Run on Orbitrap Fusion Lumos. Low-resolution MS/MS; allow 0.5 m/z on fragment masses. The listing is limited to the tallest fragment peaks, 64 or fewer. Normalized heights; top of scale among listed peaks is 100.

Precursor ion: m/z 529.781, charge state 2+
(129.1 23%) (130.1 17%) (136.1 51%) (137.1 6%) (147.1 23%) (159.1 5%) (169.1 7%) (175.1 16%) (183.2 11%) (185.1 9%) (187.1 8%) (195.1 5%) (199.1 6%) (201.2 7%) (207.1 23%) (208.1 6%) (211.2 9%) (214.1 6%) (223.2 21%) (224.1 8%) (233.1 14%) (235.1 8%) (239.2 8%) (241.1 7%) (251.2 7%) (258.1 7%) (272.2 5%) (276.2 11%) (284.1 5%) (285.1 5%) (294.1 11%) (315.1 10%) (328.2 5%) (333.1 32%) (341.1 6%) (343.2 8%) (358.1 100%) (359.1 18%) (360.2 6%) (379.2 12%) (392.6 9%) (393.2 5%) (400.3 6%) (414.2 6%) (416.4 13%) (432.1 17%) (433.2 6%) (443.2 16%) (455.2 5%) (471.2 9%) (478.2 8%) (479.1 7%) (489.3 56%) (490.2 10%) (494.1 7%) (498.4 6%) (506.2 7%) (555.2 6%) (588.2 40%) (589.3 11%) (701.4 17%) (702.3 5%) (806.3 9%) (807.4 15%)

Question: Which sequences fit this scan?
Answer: (-h2o)-EVM(ox)IVGVGEK (0.99)

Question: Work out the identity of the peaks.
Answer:
129.1	y1-H2O
147.1	y1
183.2	a2
211.2	b2
258.1	y2-H2O
276.2	y2
315.1	y3-H2O
333.1	y3
358.1	b3
359.1	b3 isotope
414.2	y4-H2O
432.1	y4
433.2	y4 isotope
443.2	a4
471.2	b4
489.3	y5
490.2	y5 isotope
588.2	y6
589.3	y6 isotope
701.4	y7
702.3	y7 isotope